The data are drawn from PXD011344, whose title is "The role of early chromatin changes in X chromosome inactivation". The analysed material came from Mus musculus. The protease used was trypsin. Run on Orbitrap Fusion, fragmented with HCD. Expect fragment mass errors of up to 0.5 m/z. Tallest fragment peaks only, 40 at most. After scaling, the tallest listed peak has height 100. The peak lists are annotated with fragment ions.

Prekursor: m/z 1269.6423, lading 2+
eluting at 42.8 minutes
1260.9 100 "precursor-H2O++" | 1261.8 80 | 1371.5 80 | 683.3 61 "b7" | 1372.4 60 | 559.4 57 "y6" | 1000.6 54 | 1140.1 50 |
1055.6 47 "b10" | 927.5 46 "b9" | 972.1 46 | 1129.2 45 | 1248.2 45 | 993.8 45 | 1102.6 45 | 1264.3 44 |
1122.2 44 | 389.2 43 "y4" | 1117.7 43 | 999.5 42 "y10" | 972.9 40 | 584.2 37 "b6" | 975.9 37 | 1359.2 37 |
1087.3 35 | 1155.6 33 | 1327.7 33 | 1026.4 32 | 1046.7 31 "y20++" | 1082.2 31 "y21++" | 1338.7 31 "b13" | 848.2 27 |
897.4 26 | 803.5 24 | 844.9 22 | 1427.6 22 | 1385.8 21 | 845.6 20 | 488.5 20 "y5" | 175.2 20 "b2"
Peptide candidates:
* SSSNAHVEDKVLASNPITEAVGNAK [very high]
PTMs: none
Theoretical neutral mass: 2537.2722 Da
Backbone bonds with an ion: 12 of 24
Neutral mass: 2537.270 Da